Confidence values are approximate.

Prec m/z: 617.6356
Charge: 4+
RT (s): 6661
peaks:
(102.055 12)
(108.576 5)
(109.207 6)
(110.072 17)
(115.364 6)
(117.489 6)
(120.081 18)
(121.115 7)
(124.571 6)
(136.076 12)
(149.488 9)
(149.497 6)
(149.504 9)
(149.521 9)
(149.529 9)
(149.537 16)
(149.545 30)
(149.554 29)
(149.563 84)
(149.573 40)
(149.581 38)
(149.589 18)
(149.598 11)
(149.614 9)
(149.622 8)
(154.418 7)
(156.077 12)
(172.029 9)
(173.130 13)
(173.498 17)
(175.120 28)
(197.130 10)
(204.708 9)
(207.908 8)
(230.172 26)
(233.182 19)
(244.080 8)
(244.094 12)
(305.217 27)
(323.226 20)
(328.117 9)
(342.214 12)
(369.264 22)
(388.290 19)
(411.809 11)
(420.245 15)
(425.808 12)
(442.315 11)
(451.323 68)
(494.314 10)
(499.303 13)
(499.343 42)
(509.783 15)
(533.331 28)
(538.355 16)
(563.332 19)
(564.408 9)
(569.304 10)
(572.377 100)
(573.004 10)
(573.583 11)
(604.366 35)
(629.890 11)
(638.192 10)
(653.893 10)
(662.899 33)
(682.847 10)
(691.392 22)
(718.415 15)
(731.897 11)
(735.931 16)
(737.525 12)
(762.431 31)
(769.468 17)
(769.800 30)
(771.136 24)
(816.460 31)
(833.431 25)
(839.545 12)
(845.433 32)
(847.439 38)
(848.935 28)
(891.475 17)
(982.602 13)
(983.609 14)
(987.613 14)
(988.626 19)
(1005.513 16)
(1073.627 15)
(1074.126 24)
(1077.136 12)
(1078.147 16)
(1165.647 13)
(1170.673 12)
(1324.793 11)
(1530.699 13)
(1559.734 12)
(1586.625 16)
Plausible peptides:
  (tmtpro)-K(tmtpro)LFPDDPYK(tmtpro)K(tmtpro) (0.90)
Molecular formula: C92[13C]28H191N17[15N]8O28 | Explained intensity: 23% | Backbone bonds with an ion: 7 of 9 | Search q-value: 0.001 | Protein: Glutathione S-transferase omega-1 (Gsto1, O09131) | Location: 101-110 | Species: Mus musculus | Precursor neutral mass: 2466.513 Da | Order not fixed by the main ion series: P4-D5, P7-Y8
Ion assignments: 572.377 y4^2, 451.323 y1, 499.343 b3^2, 662.899 b6^2, 305.217 cleaved tag, 369.264 b1^2, 120.081 imm. F, 735.931 y7^2, 136.076 imm. Y, 425.808 b2^2, 737.525 b1, 1324.793 b6, 629.890 y5^2, 442.315 y2^2, 653.893 b6-H2O^2, 328.117 int. PDD

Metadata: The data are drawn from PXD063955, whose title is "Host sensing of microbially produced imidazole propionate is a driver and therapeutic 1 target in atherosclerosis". The material is from Mus musculus. Proteolysis was carried out with trypsin. Fragmentation by HCD; spectra measured on Orbitrap Fusion.